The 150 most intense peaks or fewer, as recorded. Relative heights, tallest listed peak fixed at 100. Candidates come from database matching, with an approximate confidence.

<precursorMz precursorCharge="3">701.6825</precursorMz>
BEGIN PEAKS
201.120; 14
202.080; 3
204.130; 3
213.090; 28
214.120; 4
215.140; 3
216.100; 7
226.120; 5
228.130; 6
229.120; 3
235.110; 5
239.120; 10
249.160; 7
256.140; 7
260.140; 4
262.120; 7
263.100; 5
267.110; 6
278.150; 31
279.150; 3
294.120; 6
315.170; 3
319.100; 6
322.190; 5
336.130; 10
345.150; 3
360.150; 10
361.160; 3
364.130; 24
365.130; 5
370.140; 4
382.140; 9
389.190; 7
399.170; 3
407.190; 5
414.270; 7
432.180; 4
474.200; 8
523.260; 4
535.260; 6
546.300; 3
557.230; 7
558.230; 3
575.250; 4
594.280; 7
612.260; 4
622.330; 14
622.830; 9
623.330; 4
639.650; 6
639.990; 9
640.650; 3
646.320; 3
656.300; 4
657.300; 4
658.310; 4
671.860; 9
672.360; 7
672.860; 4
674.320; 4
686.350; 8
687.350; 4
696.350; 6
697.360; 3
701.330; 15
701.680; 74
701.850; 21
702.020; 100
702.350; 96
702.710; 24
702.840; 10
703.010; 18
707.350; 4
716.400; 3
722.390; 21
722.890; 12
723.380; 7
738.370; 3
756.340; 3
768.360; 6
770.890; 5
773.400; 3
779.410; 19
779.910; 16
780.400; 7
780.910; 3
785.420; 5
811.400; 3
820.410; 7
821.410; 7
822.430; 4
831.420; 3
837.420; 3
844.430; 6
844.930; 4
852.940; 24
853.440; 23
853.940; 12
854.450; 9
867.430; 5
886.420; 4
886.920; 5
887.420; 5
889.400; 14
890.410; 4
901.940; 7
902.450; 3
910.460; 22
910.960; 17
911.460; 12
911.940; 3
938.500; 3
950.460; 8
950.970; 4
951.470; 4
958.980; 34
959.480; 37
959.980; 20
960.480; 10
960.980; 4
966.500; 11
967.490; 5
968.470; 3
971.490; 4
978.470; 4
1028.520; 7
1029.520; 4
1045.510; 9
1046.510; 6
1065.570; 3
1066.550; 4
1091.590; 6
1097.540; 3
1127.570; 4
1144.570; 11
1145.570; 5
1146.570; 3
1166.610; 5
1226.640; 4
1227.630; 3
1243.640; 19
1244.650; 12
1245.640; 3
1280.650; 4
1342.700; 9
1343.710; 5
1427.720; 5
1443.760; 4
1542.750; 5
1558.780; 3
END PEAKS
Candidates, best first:
* WPDFNTVVVRPQEQEMK | confident
Error: +0.1 ppm
Intensity explained: 60%
Protein match: Glycine N-acyltransferase (Glyat, Q5PQT3)
Taxon: Rattus norvegicus
Precursor neutral mass: 2102.026 Da
Fragment ions:
- 702.020: p^3+i
- 702.350: p^3+2i
- 701.680: p^3
- 959.480: y16^2+i
- 958.980: y16^2
- 278.150: y2
- 852.940: y14^2
- 853.440: y14^2+i
- 910.460: y15^2
- 722.390: y12^2
- 959.980: y16^2+2i
- 1243.640: y10
- 779.410: y13^2
- 910.960: y15^2+i
- 779.910: y13^2+i
- 622.330: y10^2
- 889.400: y7
- 1244.650: y10+i
- 853.940: y14^2+2i
- 911.460: y15^2+2i
- 722.890: y12^2+i
- 1144.570: y9
- 960.480: y16^2+3i
- 622.830: y10^2+i
- 671.860: y11^2
- 1045.510: y8
- 1342.700: y11
- 474.200: internal PDFN
- 950.460: y16-NH3^2
- 901.940: y15-NH3^2
- 672.360: y11^2+i
- 389.190: y3-H2O
- 256.140: a2
- 262.120: internal FN
- 216.100: internal NT
- 844.430: y14-NH3^2
- 1046.510: y8+i
- 535.260: y4
- 770.890: y13-NH3^2
- 263.100: internal DF
- 407.190: y3
- 1145.570: y9+i
- 235.110: internal DF-CO
- 226.120: internal PQ
- 1343.710: y11+i
- 890.410: y7+i
- 1443.760: y12
- 612.260: internal PQEQE
- 523.260: y8^2
- 950.970: y16-NH3^2+i
- 623.330: y10^2+2i
- 1127.570: y9-NH3
- 672.860: y11^2+2i
- 951.470: y16-NH3^2+2i
- 1226.640: y10-NH3
- 575.250: internal PDFNT
- 844.930: y14-NH3^2+i
- 1146.570: y9+2i
- 399.170: b3

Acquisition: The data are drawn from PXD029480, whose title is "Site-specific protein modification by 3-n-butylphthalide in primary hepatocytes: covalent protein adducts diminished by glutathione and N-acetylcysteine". The biological source of the sample is Rattus norvegicus. The protease used was trypsin. The instrument in this experiment was Q Exactive HF-X.